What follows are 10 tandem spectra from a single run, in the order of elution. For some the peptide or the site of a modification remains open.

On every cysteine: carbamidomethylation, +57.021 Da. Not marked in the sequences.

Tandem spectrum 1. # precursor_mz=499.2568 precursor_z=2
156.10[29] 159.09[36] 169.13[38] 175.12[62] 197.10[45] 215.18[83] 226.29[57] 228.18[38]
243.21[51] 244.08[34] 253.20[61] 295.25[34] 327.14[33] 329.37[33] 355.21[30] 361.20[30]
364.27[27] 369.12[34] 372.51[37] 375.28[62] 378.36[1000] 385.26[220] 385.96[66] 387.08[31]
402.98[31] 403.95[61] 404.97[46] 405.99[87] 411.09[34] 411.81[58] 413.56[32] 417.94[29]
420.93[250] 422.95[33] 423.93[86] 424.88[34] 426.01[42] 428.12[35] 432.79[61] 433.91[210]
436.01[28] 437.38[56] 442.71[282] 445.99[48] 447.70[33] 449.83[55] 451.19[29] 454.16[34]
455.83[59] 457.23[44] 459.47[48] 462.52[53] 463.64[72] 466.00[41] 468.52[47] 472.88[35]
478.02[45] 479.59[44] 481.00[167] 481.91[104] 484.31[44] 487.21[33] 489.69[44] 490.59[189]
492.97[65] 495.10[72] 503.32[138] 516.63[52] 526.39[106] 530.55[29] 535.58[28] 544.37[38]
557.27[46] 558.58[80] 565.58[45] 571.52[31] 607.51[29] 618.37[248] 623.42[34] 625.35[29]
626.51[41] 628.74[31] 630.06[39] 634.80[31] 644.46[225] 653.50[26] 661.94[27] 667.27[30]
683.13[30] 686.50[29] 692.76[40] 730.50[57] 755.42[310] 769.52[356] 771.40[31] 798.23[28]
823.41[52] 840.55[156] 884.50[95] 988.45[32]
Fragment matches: 175.12 = y1, 375.28 = y3, 503.32 = y4, 618.37 = y5, 755.42 = y6, 378.36 = y6^2+, 884.50 = y7, 442.71 = y7^2+, 243.21 = b2, 623.42 = b5, 823.41 = b7, 433.91 = y7-H2O^2+, 215.18 = a2, 490.59 = precursor-H2O^2+
Call: IEHDKAER
How sure: strong
Other possibilities: none close
PTMs: none; Elemental formula: C41H68N14O15

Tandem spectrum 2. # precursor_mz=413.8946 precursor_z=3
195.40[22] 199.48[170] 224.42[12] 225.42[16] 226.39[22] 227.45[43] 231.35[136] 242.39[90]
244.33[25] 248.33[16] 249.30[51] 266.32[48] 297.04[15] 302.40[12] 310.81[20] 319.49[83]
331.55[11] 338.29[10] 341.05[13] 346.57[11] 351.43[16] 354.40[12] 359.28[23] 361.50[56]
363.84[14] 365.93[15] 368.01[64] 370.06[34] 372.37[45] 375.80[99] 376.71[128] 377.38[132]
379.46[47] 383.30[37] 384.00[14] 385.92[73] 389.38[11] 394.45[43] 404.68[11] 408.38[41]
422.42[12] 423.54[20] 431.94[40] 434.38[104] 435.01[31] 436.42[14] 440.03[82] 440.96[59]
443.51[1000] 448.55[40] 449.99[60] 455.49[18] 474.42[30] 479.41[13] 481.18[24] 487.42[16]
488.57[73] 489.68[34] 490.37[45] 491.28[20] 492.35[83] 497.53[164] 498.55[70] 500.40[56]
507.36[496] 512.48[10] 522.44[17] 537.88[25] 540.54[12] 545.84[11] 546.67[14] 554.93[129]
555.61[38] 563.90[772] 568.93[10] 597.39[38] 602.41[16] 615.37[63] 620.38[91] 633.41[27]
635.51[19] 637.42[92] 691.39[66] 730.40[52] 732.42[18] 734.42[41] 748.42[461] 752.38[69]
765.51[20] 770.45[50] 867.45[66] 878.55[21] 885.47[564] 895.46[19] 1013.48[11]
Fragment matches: no ion series assigned
Call: no peptide assigned

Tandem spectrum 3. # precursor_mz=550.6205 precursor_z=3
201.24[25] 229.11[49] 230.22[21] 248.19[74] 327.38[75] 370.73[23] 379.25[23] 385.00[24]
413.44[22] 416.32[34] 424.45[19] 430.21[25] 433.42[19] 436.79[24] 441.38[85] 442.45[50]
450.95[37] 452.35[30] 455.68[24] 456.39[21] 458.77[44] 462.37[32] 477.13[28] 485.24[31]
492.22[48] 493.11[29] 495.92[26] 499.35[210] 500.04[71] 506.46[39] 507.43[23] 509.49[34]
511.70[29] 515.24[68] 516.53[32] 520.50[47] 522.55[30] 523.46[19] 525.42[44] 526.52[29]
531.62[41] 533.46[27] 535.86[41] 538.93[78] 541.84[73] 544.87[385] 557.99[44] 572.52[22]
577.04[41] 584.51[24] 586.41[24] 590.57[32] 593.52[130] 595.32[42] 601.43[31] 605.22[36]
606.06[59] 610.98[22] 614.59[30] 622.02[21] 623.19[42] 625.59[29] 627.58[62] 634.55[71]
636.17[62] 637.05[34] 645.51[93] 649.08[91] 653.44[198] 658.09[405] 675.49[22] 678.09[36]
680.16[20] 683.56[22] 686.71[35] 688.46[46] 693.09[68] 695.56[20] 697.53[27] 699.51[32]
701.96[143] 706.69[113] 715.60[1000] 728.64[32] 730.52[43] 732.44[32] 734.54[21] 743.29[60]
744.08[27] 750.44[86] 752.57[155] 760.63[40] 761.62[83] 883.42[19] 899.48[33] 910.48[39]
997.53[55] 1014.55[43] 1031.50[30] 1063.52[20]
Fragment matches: no ion series assigned
Call: unknown

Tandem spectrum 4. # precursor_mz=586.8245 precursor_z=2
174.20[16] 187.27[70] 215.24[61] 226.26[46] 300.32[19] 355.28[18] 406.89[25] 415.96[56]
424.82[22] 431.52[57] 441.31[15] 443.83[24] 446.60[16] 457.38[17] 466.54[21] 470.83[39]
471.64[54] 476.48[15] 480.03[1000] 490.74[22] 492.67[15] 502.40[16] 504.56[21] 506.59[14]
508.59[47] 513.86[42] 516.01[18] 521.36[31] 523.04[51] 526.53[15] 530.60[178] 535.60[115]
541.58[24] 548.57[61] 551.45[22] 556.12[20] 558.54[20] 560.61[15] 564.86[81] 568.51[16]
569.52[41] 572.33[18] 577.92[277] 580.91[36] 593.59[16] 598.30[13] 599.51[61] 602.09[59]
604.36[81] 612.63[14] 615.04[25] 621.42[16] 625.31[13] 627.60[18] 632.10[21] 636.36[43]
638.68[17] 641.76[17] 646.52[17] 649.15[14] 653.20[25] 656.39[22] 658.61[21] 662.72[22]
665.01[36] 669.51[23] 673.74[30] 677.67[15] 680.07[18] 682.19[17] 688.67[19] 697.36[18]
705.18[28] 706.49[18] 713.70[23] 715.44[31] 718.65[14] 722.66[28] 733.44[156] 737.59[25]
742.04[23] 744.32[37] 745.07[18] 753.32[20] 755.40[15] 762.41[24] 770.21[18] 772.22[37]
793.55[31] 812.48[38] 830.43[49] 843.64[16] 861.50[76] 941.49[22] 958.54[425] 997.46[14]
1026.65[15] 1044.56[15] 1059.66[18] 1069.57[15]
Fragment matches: no ion series assigned
Call: unknown

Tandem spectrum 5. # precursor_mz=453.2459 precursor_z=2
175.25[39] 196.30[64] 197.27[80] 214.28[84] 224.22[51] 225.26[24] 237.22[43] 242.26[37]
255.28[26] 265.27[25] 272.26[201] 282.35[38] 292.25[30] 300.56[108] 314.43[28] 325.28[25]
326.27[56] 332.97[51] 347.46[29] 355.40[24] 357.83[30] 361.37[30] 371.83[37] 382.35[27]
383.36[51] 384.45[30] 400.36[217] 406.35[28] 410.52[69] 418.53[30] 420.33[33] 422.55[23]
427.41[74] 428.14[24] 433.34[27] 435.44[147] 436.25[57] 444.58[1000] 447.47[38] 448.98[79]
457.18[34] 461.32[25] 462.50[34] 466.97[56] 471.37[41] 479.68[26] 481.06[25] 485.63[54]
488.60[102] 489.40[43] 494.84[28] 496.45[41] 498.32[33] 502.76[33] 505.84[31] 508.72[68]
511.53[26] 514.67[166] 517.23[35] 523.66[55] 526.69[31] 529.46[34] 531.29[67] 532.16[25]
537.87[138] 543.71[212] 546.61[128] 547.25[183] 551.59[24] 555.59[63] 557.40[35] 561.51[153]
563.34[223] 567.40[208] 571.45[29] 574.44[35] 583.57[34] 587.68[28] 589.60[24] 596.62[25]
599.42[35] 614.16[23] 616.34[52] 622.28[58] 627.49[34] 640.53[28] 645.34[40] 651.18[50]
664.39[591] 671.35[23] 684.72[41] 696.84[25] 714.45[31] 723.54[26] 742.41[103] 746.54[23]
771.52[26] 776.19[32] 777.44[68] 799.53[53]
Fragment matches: 175.25 = y1, 272.26 = y2, 400.36 = y3, 563.34 = y4, 664.39 = y5, 777.44 = y6, 242.26 = b2, 224.22 = b2-H2O, 325.28 = b3-H2O, 326.27 = b3-NH3, 616.34 = b5-H2O, 214.28 = a2, 444.58 = precursor-H2O^2+
Call: QLTYQPR
How sure: strong
Other possibilities: none close
PTMs: none; Elemental formula: C40H64N12O12

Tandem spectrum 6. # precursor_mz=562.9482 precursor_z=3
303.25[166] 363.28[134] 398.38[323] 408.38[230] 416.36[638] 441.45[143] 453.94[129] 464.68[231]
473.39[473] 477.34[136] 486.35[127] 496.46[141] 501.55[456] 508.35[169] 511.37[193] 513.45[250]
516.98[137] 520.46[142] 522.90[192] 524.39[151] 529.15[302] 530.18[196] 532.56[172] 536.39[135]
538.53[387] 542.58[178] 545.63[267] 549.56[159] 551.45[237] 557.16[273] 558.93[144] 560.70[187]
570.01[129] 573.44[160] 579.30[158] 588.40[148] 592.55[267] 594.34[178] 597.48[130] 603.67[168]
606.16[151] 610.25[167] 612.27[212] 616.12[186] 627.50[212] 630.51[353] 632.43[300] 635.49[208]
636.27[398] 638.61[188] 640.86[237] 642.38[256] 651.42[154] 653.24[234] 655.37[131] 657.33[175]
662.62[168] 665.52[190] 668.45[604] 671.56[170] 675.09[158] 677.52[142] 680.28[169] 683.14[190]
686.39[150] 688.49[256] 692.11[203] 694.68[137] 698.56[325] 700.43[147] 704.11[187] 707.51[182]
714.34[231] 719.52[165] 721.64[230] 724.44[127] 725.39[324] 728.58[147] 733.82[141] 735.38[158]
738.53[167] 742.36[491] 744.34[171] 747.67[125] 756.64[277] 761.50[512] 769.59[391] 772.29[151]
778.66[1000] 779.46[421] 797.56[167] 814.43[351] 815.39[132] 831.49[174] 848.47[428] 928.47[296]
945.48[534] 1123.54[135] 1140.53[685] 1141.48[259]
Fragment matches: 632.43 = y5, 761.50 = y6, 848.47 = y7, 945.48 = y8, 473.39 = y8^2+, 636.27 = y11^2+, 303.25 = b3, 416.36 = b4, 513.45 = b5, 742.36 = b7, 721.64 = b13^2+, 778.66 = b14^2+, 724.44 = b7-H2O, 769.59 = b14-H2O^2+
Call: SSKLPDNPSERETNI
How sure: very strong
Other possibilities: none close
PTMs: none; Elemental formula: C69H115N21O28

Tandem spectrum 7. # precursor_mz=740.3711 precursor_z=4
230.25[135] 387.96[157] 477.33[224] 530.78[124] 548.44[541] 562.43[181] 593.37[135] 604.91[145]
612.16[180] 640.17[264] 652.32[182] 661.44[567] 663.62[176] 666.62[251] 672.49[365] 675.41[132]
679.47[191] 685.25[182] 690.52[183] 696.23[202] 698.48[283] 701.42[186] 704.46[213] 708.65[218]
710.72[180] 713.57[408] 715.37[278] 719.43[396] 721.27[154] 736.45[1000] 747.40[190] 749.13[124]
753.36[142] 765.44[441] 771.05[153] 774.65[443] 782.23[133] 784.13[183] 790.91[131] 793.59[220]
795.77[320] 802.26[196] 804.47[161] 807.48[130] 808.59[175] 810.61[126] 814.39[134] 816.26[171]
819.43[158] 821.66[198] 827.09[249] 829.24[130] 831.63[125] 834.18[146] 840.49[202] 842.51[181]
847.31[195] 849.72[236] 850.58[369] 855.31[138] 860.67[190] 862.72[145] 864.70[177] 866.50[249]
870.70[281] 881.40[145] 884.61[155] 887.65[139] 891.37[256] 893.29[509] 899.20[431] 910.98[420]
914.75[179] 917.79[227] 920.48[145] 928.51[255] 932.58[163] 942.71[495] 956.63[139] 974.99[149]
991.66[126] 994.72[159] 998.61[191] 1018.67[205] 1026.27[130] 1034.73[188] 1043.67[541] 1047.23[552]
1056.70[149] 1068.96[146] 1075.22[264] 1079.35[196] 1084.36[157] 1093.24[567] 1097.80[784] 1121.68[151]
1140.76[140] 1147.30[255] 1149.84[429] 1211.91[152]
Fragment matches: no ion series assigned
Call: no reliable match

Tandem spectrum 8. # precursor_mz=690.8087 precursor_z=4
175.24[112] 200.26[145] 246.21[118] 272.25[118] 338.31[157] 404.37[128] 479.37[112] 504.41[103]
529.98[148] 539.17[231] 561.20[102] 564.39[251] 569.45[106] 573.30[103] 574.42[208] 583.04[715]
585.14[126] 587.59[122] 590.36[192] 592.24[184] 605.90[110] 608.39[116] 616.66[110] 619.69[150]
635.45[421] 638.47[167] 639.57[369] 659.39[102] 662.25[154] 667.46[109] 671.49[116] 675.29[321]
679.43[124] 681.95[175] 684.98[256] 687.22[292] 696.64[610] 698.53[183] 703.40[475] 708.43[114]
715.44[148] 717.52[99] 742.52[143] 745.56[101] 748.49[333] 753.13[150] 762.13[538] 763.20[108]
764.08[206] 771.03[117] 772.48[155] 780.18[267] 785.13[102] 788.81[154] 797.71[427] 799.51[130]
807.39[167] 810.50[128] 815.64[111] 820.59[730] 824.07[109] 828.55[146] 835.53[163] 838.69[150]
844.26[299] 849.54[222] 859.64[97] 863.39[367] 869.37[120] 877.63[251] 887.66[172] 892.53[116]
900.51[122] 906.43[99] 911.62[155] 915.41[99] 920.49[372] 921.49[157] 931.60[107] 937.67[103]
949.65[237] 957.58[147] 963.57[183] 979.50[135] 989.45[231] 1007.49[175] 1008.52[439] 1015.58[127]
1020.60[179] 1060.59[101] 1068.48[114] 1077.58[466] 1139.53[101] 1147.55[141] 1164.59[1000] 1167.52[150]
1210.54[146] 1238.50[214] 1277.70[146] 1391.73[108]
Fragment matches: no ion series assigned
Call: none found

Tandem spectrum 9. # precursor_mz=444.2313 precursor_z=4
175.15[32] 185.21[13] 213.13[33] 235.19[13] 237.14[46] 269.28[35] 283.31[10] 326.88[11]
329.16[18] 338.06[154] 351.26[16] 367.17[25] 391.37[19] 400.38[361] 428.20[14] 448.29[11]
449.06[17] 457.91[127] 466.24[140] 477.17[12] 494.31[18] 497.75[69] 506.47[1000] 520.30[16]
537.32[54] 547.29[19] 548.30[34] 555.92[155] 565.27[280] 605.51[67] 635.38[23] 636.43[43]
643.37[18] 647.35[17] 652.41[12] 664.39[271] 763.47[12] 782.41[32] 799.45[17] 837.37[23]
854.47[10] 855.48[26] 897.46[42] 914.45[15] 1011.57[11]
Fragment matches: 175.15 = y1, 565.27 = y4, 897.46 = y8, 605.51 = b12^2+, 400.38 = y3-H2O, 548.30 = y4-NH3, 635.38 = y5-NH3, 213.13 = b2-NH3
Call: KTNVLSPHTSGSM[Oxidation]SRR
How sure: moderate
Other possibilities: none close

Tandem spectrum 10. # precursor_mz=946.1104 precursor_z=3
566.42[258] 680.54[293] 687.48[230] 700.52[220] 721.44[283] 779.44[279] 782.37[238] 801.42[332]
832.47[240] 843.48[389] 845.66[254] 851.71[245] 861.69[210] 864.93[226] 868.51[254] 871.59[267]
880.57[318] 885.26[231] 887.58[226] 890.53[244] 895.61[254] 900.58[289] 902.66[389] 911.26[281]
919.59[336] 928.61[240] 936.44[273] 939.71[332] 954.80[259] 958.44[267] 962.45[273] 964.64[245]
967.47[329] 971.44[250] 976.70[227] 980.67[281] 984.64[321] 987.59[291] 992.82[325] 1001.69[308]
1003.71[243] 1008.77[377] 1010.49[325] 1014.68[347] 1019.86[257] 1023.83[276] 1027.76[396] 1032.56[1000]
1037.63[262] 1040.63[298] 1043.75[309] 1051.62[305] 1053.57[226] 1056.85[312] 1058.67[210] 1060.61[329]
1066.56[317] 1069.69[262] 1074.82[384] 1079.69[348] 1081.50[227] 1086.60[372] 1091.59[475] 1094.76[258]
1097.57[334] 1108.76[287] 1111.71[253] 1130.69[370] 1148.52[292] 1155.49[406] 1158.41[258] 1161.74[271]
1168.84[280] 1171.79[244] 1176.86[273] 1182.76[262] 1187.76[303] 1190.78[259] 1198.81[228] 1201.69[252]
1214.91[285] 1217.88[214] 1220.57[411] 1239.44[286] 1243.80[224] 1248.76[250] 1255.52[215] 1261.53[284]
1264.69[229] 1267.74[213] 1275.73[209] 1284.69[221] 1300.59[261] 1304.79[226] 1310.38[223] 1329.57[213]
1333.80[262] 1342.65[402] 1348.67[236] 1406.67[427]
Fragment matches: no ion series assigned
Call: no peptide assigned

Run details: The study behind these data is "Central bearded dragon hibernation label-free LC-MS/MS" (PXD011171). The sample derives from Pogona vitticeps. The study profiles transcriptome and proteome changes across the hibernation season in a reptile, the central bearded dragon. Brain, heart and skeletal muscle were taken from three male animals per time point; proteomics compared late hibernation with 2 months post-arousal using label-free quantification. Digestion of the proteins employed trypsin. Mass spectrometer: Orbitrap Fusion Lumos. Low-resolution MS/MS; allow 0.5 m/z on fragment masses.